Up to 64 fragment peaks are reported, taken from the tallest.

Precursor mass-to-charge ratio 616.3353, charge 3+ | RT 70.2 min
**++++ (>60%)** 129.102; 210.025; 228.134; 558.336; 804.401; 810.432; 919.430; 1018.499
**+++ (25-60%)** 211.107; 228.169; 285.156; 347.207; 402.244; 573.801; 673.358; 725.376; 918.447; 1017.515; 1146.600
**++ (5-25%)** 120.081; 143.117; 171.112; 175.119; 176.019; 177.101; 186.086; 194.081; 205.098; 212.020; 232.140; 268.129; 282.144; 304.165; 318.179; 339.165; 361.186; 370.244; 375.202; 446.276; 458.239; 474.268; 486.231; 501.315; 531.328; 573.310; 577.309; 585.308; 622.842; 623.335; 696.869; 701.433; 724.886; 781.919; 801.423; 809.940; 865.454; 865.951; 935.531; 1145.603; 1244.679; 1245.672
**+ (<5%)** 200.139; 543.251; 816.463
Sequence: VQGLGFVKVN[Deamidated]MDGVGIGR
Estimated confidence: probable
Elemental formula: C81H135N23O24S; Precursor error: +3.8 ppm; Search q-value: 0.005; Measured neutral mass: 1845.984 Da
Peaks accounted for:
imm(F): 120.081
internal GL-CO: 143.117
internal GL: 171.112
y1: 175.119
internal GF-CO: 177.101
internal QG: 186.086
a2: 200.139
internal GF: 205.098
b2-NH3: 211.107
b2: 228.134
internal VK: 228.169
y2: 232.140
b3-NH3: 268.129
b3: 285.156
internal GFV: 304.165
internal LGF: 318.179
internal GLGF: 375.202
y4: 402.244
y5: 501.315
y6: 558.336
y11(2+): 573.801
b6-NH3: 585.308
y12(2+): 623.335
y7: 673.358
y13(2+): 696.869
y14(2+): 725.376
y15(2+): 781.919
y16-H2O(2+): 801.423
y8: 804.401
y16(2+): 810.432
y17-H2O(2+): 865.454
y17-NH3(2+): 865.951
y9: 919.430
y10: 1018.499
y11: 1146.600
y12: 1245.672

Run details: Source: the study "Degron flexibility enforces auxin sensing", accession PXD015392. The sample under study is from Arabidopsis thaliana. Proteins were digested with trypsin. Instrument: Q Exactive Plus.